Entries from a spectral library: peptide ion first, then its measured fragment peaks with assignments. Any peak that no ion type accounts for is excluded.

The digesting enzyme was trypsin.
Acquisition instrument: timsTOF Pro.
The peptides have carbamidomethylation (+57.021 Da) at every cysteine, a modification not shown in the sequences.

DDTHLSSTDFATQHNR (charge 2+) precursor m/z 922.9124
```text
1844.810  100 <precursor>
469.164  6 <b4>
1614.763  6 <y14>
914.400  6 <precursor-NH3²⁺>
1376.654  5 <y12>
582.253  4 <b5>
1513.706  3 <y13>
873.431  2 <y7>
913.900  2 <precursor-H2O²⁺>
669.279  2 <b6>
1263.571  2 <y11>
554.256  2 <a5>
1729.789  2 <y15>
1176.541  2 <y10>
972.391  2 <b9>
726.358  2 <y6>
554.276  1 <y4>
988.453  1 <y8>
```
Conf.: confident, 99%